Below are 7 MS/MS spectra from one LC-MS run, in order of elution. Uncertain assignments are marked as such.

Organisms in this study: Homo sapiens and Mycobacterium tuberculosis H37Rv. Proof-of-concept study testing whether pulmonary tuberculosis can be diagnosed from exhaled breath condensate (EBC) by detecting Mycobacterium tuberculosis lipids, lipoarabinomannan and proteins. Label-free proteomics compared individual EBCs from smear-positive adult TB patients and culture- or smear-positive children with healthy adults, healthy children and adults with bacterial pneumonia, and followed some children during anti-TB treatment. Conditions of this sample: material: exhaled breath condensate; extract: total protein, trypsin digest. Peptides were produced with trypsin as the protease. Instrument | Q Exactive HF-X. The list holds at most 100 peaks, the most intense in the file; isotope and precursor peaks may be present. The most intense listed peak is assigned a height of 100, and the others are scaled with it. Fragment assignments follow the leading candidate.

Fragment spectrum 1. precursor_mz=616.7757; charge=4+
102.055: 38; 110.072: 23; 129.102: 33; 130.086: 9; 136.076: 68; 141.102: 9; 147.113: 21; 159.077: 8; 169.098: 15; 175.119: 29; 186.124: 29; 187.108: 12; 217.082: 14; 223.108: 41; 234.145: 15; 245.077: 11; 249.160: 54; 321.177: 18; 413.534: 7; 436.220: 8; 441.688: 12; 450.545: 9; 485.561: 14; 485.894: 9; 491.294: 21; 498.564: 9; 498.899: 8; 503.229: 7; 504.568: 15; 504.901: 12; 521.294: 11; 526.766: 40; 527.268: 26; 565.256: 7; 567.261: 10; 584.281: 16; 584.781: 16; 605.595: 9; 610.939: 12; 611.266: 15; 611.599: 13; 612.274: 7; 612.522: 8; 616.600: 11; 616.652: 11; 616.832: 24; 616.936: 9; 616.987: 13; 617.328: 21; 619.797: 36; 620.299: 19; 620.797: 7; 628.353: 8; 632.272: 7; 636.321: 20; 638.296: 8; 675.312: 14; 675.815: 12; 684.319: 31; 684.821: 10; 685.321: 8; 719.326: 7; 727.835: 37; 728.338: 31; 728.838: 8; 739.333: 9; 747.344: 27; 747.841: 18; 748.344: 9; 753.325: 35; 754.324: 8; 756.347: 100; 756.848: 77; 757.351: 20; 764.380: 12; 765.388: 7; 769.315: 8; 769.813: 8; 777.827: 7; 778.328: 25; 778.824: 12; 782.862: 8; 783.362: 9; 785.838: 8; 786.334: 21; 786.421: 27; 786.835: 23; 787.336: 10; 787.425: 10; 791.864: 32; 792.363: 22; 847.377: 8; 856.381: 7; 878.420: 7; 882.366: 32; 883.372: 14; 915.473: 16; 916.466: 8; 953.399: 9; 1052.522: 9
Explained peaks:
175.119 → y1
491.294 → y4
628.353 → y5
786.421 → y7
915.473 → y8
1052.522 → y9
526.766 → y9^2+
584.281 → y10^2+
619.797 → y11^2+
413.534 → y11^3+
684.319 → y12^2+
727.835 → y13^2+
485.561 → y13^3+
756.347 → y14^2+
504.568 → y14^3+
791.864 → y15^2+
856.381 → y16^2+
436.220 → b3
567.261 → b4
638.296 → b5
753.325 → b6
882.366 → b7
441.688 → b7^2+
953.399 → b8
675.312 → y12-18^2+
719.326 → y13-17^2+
747.344 → y14-18^2+
782.862 → y15-18^2+
847.377 → y16-18^2+
223.108 → a2
612.522 → parent-17^4+
159.077 → int GT
217.082 → int SE
245.077 → int DE
503.229 → int K[Carbamidomethyl]MAD
102.055 → imm. E
110.072 → imm. H
136.076 → imm. Y
485.894 → y13^3+ isotope
504.901 → y14^3+ isotope
527.268 → y9^2+ isotope
584.781 → y10^2+ isotope
620.299 → y11^2+ isotope
620.797 → y11^2+ 2nd isotope
675.815 → y12-18^2+ isotope
684.821 → y12^2+ isotope
685.321 → y12^2+ 2nd isotope
728.338 → y13^2+ isotope
728.838 → y13^2+ 2nd isotope
747.841 → y14-18^2+ isotope
748.344 → y14-18^2+ 2nd isotope
754.324 → b6 isotope
756.848 → y14^2+ isotope
757.351 → y14^2+ 2nd isotope
783.362 → y15-18^2+ isotope
787.425 → y7 isotope
792.363 → y15^2+ isotope
883.372 → b7 isotope
Interpretation: SYK[Carbamidomethyl]MADEAGSEADHEGTHSTKR - fair; else [Carbamidomethyl]-SYKMADEAGSEADHEGTHSTKR - speculative
Too few site-determining ions to place the modification firmly.
Protein: Fibrinogen alpha chain (FGA, P02671)
Protein's organism: Homo sapiens

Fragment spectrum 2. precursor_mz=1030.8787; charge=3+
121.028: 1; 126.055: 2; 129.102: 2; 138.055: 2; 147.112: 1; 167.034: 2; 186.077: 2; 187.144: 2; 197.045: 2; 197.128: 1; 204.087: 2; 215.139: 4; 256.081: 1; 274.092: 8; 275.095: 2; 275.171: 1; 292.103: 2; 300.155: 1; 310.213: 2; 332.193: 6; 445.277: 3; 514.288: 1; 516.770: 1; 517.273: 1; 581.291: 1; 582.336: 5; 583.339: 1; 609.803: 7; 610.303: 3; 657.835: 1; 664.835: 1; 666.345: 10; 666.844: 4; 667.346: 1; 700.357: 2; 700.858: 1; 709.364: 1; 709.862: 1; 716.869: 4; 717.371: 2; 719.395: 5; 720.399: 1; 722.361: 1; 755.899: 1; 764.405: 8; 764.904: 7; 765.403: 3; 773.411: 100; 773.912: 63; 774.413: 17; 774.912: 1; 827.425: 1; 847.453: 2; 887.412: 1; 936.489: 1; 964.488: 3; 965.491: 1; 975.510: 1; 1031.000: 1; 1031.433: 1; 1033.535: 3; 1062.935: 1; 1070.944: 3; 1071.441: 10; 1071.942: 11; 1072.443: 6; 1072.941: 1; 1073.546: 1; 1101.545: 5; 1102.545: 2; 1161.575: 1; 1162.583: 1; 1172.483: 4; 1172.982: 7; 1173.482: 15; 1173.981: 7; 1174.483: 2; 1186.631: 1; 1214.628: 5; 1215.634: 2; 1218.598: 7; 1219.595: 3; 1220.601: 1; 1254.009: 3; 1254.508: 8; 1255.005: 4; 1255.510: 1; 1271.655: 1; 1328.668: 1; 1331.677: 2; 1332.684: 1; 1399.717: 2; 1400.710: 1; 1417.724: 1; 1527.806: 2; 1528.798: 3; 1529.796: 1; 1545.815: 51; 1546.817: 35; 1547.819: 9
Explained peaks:
147.112 → y1
1331.677 → y10
666.345 → y10^2+
1527.806 → y12
764.405 → y12^2+
332.193 → b3
445.277 → b4
129.102 → y1-18
657.835 → y10-17^2+
755.899 → y12-17^2+
1545.815 → b14-18
666.844 → y10^2+ isotope
667.346 → y10^2+ 2nd isotope
764.904 → y12^2+ isotope
765.403 → y12^2+ 2nd isotope
1332.684 → y10 isotope
1528.798 → y12 isotope
1529.796 → y12 2nd isotope
1546.817 → b14-18 isotope
1547.819 → b14-18 2nd isotope
Interpretation: FLAIFDAVLTPFLN[Deamidated]PVVYTFRNKEM[Oxidation]K - speculative; else FLAIFDAVLTPFLNPVVYTFRNKEM[Oxidation]K picked at isotope +1 - speculative
The 1 Da shift has two readings: isotope or deamidation.

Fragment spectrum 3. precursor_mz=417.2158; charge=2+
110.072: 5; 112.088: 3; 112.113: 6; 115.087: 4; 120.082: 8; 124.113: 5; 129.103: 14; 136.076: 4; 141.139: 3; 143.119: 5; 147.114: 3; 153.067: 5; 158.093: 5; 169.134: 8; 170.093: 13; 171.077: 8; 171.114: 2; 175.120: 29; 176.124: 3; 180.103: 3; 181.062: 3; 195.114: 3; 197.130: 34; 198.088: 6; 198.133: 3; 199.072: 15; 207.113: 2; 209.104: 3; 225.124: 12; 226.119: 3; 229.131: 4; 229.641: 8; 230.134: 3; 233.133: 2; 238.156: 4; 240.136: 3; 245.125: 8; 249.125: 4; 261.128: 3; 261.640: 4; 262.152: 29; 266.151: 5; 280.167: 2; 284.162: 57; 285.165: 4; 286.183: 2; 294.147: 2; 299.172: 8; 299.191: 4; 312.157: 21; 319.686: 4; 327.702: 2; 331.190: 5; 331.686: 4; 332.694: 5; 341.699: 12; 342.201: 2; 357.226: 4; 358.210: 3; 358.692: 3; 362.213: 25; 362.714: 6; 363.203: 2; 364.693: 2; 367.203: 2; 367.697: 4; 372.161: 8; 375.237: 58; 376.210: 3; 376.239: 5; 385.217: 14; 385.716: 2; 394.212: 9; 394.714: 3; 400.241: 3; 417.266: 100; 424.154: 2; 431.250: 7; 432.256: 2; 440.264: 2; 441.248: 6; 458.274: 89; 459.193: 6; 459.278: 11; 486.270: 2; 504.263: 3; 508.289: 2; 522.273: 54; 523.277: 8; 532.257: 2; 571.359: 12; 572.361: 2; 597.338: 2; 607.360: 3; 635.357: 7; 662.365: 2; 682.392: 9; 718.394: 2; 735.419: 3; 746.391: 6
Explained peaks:
175.120 → y1
262.152 → y2
375.237 → y3
522.273 → y4
261.640 → y4^2+
635.357 → y5
718.394 → y6
199.072 → b2
312.157 → b3
459.193 → b4
158.093 → y1-17
245.125 → y2-17
357.226 → y3-18
358.210 → y3-17
458.274 → y4-64
504.263 → y4-18
229.641 → y4-64^2+
571.359 → y5-64
181.062 → b2-18
294.147 → b3-18
171.077 → a2
284.162 → a3
385.217 → parent-64^2+
169.134 → int T[Dehydrated]L-28
197.130 → int T[Dehydrated]L
233.133 → int LM[Oxidation]-28
261.128 → int LM[Oxidation]
112.088 → imm. R-17
176.124 → y1 isotope
198.133 → int T[Dehydrated]L isotope
285.165 → a3 isotope
376.239 → y3 isotope
385.716 → parent-64^2+ isotope
459.278 → y4-64 isotope
523.277 → y4 isotope
572.361 → y5-64 isotope
Interpretation: DT[Dehydrated]LM[Oxidation]ISR - tentative; else D[Dehydrated]TLM[Oxidation]ISR - speculative
Too few site-determining ions to place the modification firmly.

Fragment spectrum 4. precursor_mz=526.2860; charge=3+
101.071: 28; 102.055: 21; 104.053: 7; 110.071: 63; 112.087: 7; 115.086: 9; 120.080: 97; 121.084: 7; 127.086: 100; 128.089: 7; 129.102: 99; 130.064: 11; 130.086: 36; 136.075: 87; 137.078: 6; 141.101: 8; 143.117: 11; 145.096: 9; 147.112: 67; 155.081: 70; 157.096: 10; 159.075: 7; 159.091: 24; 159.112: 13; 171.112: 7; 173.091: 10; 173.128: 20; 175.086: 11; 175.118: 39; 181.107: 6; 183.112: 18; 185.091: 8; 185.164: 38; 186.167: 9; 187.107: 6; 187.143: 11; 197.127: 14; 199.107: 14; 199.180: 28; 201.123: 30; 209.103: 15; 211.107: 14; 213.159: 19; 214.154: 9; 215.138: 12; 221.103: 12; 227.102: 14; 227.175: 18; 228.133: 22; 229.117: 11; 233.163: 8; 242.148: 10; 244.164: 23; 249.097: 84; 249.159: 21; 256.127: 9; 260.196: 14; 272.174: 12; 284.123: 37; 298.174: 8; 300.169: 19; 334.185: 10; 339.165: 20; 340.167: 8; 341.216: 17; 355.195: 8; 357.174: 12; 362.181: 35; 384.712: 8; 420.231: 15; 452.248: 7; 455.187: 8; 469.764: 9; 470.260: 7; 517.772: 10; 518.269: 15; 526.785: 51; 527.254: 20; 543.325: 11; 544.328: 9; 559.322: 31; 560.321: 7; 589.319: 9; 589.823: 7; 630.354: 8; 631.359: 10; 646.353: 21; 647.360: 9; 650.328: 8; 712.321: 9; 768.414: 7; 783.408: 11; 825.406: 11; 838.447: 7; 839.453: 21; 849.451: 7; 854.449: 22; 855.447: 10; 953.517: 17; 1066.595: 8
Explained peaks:
147.112 → y1
260.196 → y2
559.322 → y4
646.353 → y5
783.408 → y6
854.449 → y7
953.517 → y8
1066.595 → y9
155.081 → b2
284.123 → b3
129.102 → y1-18
130.086 → y1-17
589.319 → y10-17^2+
650.328 → b12-18^2+
127.086 → a2
256.127 → a3
339.165 → int EVQ-18
341.216 → int VQL
357.174 → int EVQ
470.260 → int EVQL
101.071 → imm. Q
102.055 → imm. E
110.071 → imm. H
159.091 → imm. W
128.089 → a2 isotope
340.167 → int EVQ-18 isotope
560.321 → y4 isotope
589.823 → y10-17^2+ isotope
647.360 → y5 isotope
855.447 → y7 isotope
Interpretation: GPEVQLVAHSPW[Oxidation]LK - tentative; else GPEVQLVAHSP[Oxidation]WLK - speculative
Too few site-determining ions to place the modification firmly.

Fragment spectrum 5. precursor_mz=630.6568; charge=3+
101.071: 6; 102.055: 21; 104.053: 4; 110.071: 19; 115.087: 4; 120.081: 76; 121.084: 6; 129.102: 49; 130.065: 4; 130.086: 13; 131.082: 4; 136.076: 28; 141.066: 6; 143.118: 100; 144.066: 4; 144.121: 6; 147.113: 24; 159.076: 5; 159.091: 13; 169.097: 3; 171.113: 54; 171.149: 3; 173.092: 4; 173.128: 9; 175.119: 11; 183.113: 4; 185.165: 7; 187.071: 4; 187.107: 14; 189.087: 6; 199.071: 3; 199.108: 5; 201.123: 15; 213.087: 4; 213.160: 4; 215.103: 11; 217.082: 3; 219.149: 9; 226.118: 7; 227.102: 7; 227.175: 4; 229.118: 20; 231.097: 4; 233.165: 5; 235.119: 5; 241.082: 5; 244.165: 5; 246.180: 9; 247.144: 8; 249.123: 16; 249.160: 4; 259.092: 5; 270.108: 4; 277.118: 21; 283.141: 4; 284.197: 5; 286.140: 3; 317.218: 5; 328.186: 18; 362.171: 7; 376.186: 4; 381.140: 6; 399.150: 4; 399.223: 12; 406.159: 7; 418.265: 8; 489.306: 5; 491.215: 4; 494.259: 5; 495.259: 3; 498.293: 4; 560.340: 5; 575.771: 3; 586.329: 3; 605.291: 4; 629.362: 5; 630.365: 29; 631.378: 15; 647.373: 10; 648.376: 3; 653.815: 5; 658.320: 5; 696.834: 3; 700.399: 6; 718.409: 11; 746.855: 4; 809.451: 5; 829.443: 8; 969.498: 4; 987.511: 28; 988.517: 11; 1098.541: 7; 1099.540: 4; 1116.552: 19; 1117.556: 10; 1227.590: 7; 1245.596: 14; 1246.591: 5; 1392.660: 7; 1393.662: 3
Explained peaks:
147.113 → y1
246.180 → y2
317.218 → y3
418.265 → y4
489.306 → y5
560.340 → y6
647.373 → y7
718.409 → y8
829.443 → y9
987.511 → y11
494.259 → y11^2+
1116.552 → y12
1245.596 → y13
1392.660 → y14
696.834 → y14^2+
171.113 → b2
284.197 → b3
399.223 → b4
498.293 → b5
129.102 → y1-18
130.086 → y1-17
201.123 → y4-17^2+
700.399 → y8-18
969.498 → y11-18
1098.541 → y12-18
1227.590 → y13-18
143.118 → a2
131.082 → int GT-28
141.066 → int GT-18
159.076 → int GT
173.092 → int AT
185.165 → int VL-28
187.071 → int EG
187.107 → int DV-28
213.087 → int TE[Dehydrated]
213.160 → int VL
215.103 → int DV
219.149 → int VF-28
229.118 → int LD
231.097 → int EE-28
241.082 → int EE-18
247.144 → int VF
249.123 → int FE-28
259.092 → int EE
270.108 → int GTE[Dehydrated]
277.118 → int FE
328.186 → int VLD
362.171 → int DVF
376.186 → int VFE
399.150 → int EGTE[Dehydrated]
406.159 → int FEE
491.215 → int DVFE
102.055 → imm. E
120.081 → imm. F
121.084 → imm. F isotope
144.121 → a2 isotope
648.376 → y7 isotope
988.517 → y11 isotope
1099.540 → y12-18 isotope
1117.556 → y12 isotope
1246.591 → y13 isotope
1393.662 → y14 isotope
Interpretation: AVLDVFEEGTE[Dehydrated]ASAATAVK - tentative; else AVLDVFEEGT[Dehydrated]EASAATAVK - speculative
Too few site-determining ions to place the modification firmly.
Protein: Alpha-1-antichymotrypsin (SERPINA3, P01011)
Protein's organism: Homo sapiens

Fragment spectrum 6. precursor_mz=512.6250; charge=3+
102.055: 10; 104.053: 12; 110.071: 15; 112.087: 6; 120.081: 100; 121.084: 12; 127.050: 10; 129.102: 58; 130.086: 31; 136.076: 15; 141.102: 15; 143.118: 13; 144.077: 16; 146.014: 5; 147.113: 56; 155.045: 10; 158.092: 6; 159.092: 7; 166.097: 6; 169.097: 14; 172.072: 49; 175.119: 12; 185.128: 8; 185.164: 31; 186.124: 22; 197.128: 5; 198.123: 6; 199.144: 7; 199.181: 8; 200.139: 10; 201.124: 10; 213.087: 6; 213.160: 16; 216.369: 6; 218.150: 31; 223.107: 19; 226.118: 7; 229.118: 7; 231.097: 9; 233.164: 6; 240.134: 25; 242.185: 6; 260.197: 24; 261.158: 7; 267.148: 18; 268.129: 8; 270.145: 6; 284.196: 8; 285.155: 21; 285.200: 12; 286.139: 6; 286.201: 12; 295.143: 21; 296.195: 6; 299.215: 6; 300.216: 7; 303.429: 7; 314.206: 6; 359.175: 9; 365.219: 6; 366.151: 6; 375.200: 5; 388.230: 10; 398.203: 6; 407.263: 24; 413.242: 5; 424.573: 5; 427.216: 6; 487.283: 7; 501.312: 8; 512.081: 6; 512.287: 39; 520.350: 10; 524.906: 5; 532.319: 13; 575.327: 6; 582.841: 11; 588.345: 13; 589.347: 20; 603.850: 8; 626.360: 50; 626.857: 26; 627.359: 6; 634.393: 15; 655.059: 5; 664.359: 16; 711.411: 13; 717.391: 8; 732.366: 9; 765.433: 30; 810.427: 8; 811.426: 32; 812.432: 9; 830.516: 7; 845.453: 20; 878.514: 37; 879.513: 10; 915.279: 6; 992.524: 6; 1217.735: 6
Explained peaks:
147.113 → y1
260.197 → y2
407.263 → y3
520.350 → y4
634.393 → y5
765.433 → y6
878.514 → y7
532.319 → y8^2+
582.841 → y9^2+
626.360 → y10^2+
711.411 → y12^2+
172.072 → b2
285.155 → b3
129.102 → y1-18
130.086 → y1-17
242.185 → y2-18
155.045 → b2-17
267.148 → b3-18
268.129 → b3-17
144.077 → a2
201.124 → int IS
233.164 → int IF-28
261.158 → int IF
359.175 → int LMN
375.200 → int NIF
104.053 → imm. M
120.081 → imm. F
121.084 → imm. F isotope
626.857 → y10^2+ isotope
627.359 → y10^2+ 2nd isotope
879.513 → y7 isotope
Interpretation: NGISTK[Carbamidomethyl]LMNIFLK - good
Calculated monoisotopic mass: 1534.8541 Da
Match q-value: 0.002
Protein: Complement C3 (C3, P01024)
Protein's organism: Homo sapiens

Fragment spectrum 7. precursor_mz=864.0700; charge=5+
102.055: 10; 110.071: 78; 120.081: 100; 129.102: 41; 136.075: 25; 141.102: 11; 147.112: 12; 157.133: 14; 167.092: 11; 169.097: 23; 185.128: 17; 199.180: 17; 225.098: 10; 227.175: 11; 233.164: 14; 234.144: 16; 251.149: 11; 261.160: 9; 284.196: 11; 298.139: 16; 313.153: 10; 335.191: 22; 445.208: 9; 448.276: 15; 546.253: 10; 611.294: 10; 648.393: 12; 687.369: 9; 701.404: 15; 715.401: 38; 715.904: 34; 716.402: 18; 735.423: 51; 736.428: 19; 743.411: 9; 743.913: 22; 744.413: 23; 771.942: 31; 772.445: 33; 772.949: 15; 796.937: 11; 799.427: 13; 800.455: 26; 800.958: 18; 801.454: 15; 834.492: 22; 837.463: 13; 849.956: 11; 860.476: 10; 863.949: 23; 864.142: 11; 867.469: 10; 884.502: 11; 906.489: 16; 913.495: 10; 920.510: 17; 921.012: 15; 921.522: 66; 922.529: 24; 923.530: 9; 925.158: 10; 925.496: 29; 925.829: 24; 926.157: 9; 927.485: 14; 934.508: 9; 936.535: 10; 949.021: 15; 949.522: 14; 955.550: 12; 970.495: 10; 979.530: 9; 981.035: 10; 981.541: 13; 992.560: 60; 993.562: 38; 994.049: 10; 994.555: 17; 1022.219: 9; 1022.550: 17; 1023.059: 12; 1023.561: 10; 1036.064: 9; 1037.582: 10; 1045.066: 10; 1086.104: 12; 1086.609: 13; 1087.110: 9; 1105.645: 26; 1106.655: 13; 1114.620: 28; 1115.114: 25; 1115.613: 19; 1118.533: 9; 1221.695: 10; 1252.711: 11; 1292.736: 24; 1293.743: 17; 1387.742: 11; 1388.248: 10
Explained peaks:
147.112 → y1
234.144 → y2
335.191 → y3
448.276 → y4
648.393 → y6
735.423 → y7
834.492 → y8
921.522 → y9
992.560 → y10
1105.645 → y11
1252.711 → y12
925.496 → y26^3+
227.175 → b2
611.294 → b5
837.463 → b7
936.535 → b8
1037.582 → b9
1221.695 → b11
1292.736 → b12
715.401 → b13^2+
771.942 → b14^2+
920.510 → b17^2+
994.049 → b18^2+
1022.219 → b28^3+
129.102 → y1-18
199.180 → a2
860.476 → parent-18^5+
141.102 → int PA-28
157.133 → int LA-28
169.097 → int PA
185.128 → int LA
225.098 → int SH
233.164 → int FL-28
251.149 → int HL
261.160 → int FL
298.139 → int PAE
445.208 → int PAEF
546.253 → int PAEFT
102.055 → imm. E
110.071 → imm. H
120.081 → imm. F
715.904 → b13^2+ isotope
716.402 → b13^2+ 2nd isotope
736.428 → y7 isotope
772.445 → b14^2+ isotope
772.949 → b14^2+ 2nd isotope
921.012 → b17^2+ isotope
922.529 → y9 isotope
923.530 → y9 2nd isotope
925.829 → y26^3+ isotope
926.157 → y26^3+ 2nd isotope
993.562 → y10 isotope
994.555 → b18^2+ isotope
1022.550 → b28^3+ isotope
1106.655 → y11 isotope
1293.743 → b12 isotope
Interpretation: LLSHC[Carbamidomethyl]LLVTLAAHLPAEFTPAVHASLDK[Carboxymethyl]FLASVSTVLTSK - fair